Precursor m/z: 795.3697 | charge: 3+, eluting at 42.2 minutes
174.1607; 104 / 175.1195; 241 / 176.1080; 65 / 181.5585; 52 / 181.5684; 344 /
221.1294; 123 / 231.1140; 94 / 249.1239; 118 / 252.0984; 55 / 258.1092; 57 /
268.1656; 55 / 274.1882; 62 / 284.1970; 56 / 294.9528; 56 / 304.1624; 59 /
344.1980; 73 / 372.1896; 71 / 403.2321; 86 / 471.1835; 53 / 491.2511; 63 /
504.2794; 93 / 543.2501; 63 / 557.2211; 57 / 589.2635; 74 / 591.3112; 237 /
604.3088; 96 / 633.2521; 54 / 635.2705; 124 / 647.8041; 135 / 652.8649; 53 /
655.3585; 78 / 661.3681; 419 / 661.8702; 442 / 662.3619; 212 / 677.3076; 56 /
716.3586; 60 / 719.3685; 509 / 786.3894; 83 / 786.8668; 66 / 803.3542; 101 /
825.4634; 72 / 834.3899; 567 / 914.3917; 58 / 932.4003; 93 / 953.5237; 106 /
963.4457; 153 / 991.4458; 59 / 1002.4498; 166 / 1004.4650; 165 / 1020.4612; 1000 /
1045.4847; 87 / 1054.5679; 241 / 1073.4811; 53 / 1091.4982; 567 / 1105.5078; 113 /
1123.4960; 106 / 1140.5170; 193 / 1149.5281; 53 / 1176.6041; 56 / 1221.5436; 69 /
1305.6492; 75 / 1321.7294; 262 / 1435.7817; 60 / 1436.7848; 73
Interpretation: FTLETNSESNK(+42.01)AGEDGASTVER (0.99)
Mods: acetylation on K11 | Molecular formula: C97H154N28O42 | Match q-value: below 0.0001 | Protein's organism: Saccharomyces cerevisiae | Order not shown by the fragments: F1-T2, L3-E4, T5-N10, G16-A17
Explained peaks: 175.1195 y1, 221.1294 a2, 231.1140 b2-H2O, 249.1239 b2, 258.1092 internal-AGE, 304.1624 y2, 344.1980 b3-H2O, 372.1896 internal-SNK(+42.01), 403.2321 y3, 491.2511 b4, 504.2794 y4, 591.3112 y5, 719.3685 y7, 834.3899 y8, 932.4003 b18-NH3 2+, 963.4457 y9, 991.4458 b19 2+, 1002.4498 y10-H2O, 1020.4612 y10, 1073.4811 y11-H2O, 1091.4982 y11, 1123.4960 b10

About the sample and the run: In terms of species, the sample is from Saccharomyces cerevisiae. Sample conditions: material: cells; medium: medium lacking leucine and uracil. Digestion protease: trypsin. Instrument: Orbitrap Eclipse (fragmentation by HCD).